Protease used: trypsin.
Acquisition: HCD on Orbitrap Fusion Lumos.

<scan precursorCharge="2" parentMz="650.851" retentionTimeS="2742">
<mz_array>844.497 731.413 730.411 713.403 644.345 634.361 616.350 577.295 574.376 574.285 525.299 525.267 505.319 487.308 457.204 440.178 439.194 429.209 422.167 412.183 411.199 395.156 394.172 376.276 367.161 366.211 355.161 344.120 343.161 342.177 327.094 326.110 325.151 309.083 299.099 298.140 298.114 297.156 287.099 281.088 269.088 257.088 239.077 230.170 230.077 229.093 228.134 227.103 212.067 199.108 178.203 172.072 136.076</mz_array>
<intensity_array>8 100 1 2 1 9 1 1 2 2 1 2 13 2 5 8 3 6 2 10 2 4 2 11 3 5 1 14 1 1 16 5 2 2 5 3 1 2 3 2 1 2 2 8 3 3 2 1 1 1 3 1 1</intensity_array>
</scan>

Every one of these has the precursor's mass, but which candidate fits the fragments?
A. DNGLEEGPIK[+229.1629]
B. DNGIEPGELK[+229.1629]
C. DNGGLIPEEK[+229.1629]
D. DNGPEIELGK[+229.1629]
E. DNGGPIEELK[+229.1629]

C: DNGGLIPEEK[+229.1629]. The matched b and y ions number 3 for A, 3 for B, 9 for C, 3 for D and 4 for E.

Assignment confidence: 0.99
Peaks accounted for: 172.072 [internal NG], 199.108 [internal PE-CO], 212.067 [b2-H2O], 227.103 [internal PE], 228.134 [internal GGL], 229.093 [internal NGG], 230.077 [b2], 230.170 [tag ion], 269.088 [b3-H2O], 287.099 [b3], 326.110 [b4-H2O], 327.094 [b4-NH3], 342.177 [internal NGGL], 344.120 [b4], 376.276 [y1], 429.209 [a5], 439.194 [b5-H2O], 440.178 [b5-NH3], 457.204 [b5], 487.308 [y2-H2O], 505.319 [y2], 616.350 [y3-H2O], 634.361 [y3], 713.403 [y4-H2O], 731.413 [y4], 844.497 [y5]